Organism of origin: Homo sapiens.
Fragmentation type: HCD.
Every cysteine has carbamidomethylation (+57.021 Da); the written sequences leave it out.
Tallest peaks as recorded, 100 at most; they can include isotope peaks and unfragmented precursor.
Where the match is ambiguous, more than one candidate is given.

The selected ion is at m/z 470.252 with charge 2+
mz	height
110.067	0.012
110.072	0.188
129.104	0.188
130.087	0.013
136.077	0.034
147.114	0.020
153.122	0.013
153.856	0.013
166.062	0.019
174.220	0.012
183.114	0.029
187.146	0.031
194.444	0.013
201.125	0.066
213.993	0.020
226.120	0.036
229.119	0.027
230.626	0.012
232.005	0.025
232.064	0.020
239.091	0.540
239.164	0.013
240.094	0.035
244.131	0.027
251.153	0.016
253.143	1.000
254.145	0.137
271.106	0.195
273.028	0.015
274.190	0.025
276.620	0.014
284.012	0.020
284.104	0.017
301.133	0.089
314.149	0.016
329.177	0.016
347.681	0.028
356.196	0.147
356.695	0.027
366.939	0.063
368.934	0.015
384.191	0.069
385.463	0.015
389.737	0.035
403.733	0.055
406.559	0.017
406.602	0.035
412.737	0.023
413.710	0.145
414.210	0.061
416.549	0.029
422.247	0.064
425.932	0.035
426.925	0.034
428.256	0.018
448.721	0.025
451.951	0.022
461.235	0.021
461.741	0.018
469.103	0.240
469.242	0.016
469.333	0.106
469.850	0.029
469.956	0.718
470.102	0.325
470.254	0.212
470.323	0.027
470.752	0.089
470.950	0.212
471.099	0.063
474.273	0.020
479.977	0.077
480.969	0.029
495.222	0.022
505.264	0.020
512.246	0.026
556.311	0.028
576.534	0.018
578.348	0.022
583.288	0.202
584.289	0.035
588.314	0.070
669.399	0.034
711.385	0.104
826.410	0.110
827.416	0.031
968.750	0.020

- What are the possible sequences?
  {"LDKAQIHD": 0.99}

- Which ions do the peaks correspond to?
  470.254 p²⁺; 583.288 y5; 271.106 y2; 110.072 immonium H; 356.196 y6²⁺; 413.710 y7²⁺; 826.410 y7; 711.385 y6; 470.752 p²⁺ iso1; 384.191 y3; 201.125 a2; 414.210 y7²⁺ iso1; 403.733 b7²⁺; 584.289 y5 iso1; 669.399 b6; 827.416 y7 iso1; 556.311 b5; 347.681 y6-NH3²⁺; 356.695 y6²⁺ iso1; 229.119 b2; 512.246 y4; 495.222 y4-NH3; 428.256 b4

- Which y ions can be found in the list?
  y2, y3, y4, y5, y6 and y7.

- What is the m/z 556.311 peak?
  At m/z 556.311 the ion is b5, which denotes the first 5 residues (LDKAQ), charge 1+.

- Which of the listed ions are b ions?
  b2, b4, b5, b6 and b7.